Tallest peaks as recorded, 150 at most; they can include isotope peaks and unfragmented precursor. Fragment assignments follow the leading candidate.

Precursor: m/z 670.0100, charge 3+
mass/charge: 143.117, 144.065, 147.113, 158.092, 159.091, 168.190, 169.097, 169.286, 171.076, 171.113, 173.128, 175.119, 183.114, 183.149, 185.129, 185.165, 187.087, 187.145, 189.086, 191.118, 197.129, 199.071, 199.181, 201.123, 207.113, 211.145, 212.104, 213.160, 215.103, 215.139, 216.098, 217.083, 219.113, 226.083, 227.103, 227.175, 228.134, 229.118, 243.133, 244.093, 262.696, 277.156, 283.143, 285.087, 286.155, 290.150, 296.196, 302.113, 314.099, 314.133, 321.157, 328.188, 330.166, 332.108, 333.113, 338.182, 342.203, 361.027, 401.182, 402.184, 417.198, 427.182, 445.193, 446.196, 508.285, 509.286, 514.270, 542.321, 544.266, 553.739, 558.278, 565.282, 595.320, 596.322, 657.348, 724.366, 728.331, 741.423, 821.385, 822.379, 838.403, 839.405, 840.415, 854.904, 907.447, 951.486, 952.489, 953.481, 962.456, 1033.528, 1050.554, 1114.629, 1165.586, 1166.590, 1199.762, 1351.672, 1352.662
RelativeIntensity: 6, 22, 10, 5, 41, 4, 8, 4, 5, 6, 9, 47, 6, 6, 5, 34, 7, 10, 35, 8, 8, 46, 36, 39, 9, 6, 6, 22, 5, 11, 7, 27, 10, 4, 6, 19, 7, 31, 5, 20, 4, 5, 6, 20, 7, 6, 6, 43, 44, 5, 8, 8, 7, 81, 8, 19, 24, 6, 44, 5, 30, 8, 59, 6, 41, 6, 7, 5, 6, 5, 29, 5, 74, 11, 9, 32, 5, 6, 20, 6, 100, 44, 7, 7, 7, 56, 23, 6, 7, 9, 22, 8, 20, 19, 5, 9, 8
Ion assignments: 175.119 (y(1)), 338.182 (y(2)), 508.285 (y(4)), 595.320 (y(5)), 724.366 (y(6)), 838.403 (y(7)), 951.486 (y(8)), 1050.554 (y(9)), 1165.586 (y(10)), 1351.672 (y(11)), 217.083 (b(2)), 332.108 (b(3)), 445.193 (b(4)), 558.278 (b(5)), 657.348 (b(6)), 158.092 (y(1)-NH3), 321.157 (y(2)-NH3), 821.385 (y(7)-NH3), 1033.528 (y(9)-NH3), 199.071 (b(2)-H2O), 314.099 (b(3)-H2O), 427.182 (b(4)-H2O), 189.086 (a(2)), 417.198 (a(4)), 143.117 (internal-GL-CO), 171.113 (internal-GL), 185.165 (internal-IV-CO), 199.181 (internal-II-CO), 201.123 (internal-DI-CO), 213.160 (internal-IV), 215.103 (internal-DV), 216.098 (internal-NE-CO), 226.083 (internal-NE-H2O), 227.175 (internal-II), 228.134 (internal-IN), 229.118 (internal-DI), 244.093 (internal-NE), 277.156 (internal-LY), 286.155 (internal-VW), 302.113 (internal-WD), 328.188 (internal-DVI), 330.166 (internal-TDI), 342.203 (internal-DII), 401.182 (internal-VWD), 159.091 (imm W), 333.113 (b(3) M+1), 402.184 (internal-VWD M+1), 446.196 (b(4) M+1), 509.286 (y(4) M+1), 596.322 (y(5) M+1), 839.405 (y(7) M+1), 840.415 (y(7) M+2), 952.489 (y(8) M+1), 1166.590 (y(10) M+1)
Candidates, best first:
1. DTDIIVWDVINESGLYR (90%)
Modifications: none | Calculated mass: 2006.9949 Da | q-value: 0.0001

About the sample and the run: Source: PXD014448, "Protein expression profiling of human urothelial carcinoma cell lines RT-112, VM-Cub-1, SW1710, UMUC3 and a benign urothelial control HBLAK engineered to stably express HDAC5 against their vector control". The sample comes from Homo sapiens. Conditions of this sample: strain: RT-112; material: cultured cells; genotype: empty vector control; health: urothelial carcinoma; medium: DMEM GlutaMAX with 10% fetal calf serum. The digest was prepared with trypsin. Spectra from Q Exactive, fragmentation method HCD.